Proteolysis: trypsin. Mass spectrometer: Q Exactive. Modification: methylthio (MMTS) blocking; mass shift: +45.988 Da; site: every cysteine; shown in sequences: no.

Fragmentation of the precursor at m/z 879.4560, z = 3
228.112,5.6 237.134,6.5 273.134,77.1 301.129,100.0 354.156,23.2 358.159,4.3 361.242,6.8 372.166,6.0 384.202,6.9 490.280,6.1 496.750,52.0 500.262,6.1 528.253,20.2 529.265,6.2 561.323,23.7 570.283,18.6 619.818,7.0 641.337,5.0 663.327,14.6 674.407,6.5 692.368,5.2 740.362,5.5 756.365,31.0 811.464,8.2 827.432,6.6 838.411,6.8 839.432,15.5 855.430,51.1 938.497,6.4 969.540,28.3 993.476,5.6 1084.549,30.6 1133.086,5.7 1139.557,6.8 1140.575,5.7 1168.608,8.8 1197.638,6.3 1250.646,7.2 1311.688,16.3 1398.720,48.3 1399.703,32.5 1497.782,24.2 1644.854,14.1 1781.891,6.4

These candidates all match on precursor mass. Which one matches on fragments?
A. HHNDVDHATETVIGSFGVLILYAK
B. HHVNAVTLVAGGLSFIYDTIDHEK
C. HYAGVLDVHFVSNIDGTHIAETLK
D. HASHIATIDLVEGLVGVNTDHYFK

HYAGVLDVHFVSNIDGTHIAETLK, listed as C. The matched b and y ions number 0 for A, 1 for B, 26 for C and 0 for D.

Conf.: confident, 99%
Explained peaks: 361.242 = y3; 490.280 = y4; 561.323 = y5; 674.407 = y6; 811.464 = y7; 969.540 = y9; 1084.549 = y10; 1197.638 = y11; 1311.688 = y12; 1398.720 = y13; 1497.782 = y14; 1644.854 = y15; 1781.891 = y16; 1133.086 = y21^2; 1168.608 = y22^2; 301.129 = b2; 372.166 = b3; 528.253 = b5; 641.337 = b6; 756.365 = b7; 855.430 = b8; 496.750 = b9^2; 1139.557 = b10; 570.283 = b10^2; 619.818 = b11^2; 663.327 = b12^2; 237.134 = y4-NH3^2; 354.156 = b3-H2O; 273.134 = a2; 500.262 = a5; 827.432 = a8; 384.202 = int. VHF